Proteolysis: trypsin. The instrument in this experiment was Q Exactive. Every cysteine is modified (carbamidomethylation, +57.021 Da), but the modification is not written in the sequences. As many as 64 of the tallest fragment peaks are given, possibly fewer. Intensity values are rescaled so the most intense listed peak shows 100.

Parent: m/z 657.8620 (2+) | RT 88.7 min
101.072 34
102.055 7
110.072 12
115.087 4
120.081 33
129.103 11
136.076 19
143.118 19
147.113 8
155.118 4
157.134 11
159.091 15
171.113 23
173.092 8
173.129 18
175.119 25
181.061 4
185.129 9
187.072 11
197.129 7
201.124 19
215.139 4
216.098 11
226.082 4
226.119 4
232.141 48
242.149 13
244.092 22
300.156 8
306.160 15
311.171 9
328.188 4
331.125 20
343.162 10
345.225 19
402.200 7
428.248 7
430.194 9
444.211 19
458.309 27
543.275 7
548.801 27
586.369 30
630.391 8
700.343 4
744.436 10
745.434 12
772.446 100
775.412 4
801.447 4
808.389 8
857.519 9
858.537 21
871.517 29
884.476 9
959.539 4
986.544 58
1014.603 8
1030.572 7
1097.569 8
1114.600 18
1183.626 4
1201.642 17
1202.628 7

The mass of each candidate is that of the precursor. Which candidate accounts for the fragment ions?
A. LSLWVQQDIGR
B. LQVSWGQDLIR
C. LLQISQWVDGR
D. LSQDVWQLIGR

D

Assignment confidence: 0.99
Peak assignments:
175.12,y1
232.14,y2
345.23,y3
458.31,y4
586.37,y5
772.45,y6
871.52,y7
986.54,y8
1114.60,y9
1201.64,y10
201.12,b2
444.21,b4
543.28,b5
1097.57,y9-NH3
548.80,y9-H2O(2+)
1183.63,y10-H2O
311.17,b3-H2O
173.13,a2
143.12,int IG-CO
171.11,int IG
216.10,int SQ
242.15,int QL
244.09,int QD
331.13,int SQD
343.16,int QDV
430.19,int SQDV
101.07,imm(Q)
159.09,imm(W)